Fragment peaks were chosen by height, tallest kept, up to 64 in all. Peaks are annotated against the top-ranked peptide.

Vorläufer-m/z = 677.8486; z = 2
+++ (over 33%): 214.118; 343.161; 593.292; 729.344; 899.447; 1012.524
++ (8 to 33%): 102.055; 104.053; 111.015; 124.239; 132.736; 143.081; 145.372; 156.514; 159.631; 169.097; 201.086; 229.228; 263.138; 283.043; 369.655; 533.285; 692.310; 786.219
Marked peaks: 729.344 = y6 | 899.447 = y8 | 1012.524 = y9 | 143.081 = b2 | 214.118 = b3 | 343.161 = b4 | 201.086 = internal AE | 102.055 = imm E | 104.053 = imm M
Ranking: {"AAAEIGINATHMR": "highly likely"}
Formula: C56H95N19O18S
Intensity explained: 52%
Bonds covered: 5 of 12
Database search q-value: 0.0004
Order not fixed by the main ion series: G6-I7, N8-R13

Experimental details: The sample was obtained from Sparus aurata. Proteolysis was carried out with trypsin. Spectra were acquired on Q Exactive.